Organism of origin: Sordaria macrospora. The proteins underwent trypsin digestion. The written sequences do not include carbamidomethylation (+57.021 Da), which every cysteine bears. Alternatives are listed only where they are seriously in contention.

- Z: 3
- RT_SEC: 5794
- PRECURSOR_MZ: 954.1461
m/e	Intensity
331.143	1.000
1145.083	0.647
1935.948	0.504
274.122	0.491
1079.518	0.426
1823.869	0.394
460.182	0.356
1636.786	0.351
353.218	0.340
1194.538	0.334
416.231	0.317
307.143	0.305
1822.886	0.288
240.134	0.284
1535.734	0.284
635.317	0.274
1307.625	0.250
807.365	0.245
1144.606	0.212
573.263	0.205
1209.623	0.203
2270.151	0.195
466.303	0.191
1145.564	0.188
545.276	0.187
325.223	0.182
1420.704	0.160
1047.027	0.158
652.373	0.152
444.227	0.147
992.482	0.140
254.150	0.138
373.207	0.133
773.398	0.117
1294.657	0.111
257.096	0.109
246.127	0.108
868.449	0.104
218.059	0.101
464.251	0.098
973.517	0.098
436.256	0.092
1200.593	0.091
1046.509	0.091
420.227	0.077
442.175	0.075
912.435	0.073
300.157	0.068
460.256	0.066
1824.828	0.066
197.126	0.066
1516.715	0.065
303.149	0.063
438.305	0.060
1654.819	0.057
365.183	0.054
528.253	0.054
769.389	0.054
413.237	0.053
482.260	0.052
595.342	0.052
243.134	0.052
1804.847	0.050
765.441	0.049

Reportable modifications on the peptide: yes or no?
Negative.

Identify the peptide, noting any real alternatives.
LCGLEPVGVIWTDLLDSGKGDGSAICK
Confidence in the match: high

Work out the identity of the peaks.
- int CG, 218.06
- int LE, 243.13
- a2, 246.13
- int PVG, 254.15
- b2, 274.12
- int GLE, 300.16
- a3, 303.15
- y2, 307.14
- b3, 331.14
- int PVGV, 353.22
- a4, 416.23
- y3, 420.23
- b4, 444.23
- int CGLE, 460.18
- int PVGVI, 466.30
- y6, 635.32
- b7, 769.39
- y8, 807.37
- y10, 992.48
- y11, 1079.52
- y12, 1194.54
- y23-NH3++, 1200.59
- y13, 1307.63
- y14, 1420.70
- y15, 1535.73
- y16, 1636.79
- y17-H2O, 1804.85
- y18, 1935.95
- y22-H2O, 2270.15